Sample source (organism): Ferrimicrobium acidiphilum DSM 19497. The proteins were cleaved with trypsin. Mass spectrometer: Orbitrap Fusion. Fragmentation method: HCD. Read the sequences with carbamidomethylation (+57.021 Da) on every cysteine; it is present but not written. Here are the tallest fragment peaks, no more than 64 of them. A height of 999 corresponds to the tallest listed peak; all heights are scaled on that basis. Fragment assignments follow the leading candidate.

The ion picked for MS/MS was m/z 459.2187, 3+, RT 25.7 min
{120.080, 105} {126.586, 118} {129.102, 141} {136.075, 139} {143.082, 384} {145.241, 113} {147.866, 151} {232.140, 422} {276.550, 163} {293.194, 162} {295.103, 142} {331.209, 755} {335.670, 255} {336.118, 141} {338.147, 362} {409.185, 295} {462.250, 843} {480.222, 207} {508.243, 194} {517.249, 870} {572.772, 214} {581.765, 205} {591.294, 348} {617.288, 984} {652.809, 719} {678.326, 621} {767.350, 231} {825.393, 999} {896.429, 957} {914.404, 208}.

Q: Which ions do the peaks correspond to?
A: imm(F) 120.080, b2 143.082, y2 232.140, y3 331.209, int. AEH 338.147, int. AAEH 409.185, y4 462.250, b5 480.222, y9-H2O(2+) 508.243, y9(2+) 517.249, y10(2+) 581.765, y5 591.294, y11(2+) 617.288, y12(2+) 652.809, y6 678.326, b8-H2O 767.350, y7 825.393, y8 896.429, b9 914.404

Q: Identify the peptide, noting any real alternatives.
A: AAAEHAFSEMVGR
Chance of being right: 99%

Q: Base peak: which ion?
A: The ion observed at m/z 825.393 is y7. It represents the last 7 residues (FSEMVGR), charge 1+.

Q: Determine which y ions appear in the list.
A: y2, y3, y4, y5, y6, y7, y8, y9, y10, y11 and y12.

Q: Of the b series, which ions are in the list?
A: b2, b5 and b9.

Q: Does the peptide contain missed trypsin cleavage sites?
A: Missed cleavages: none.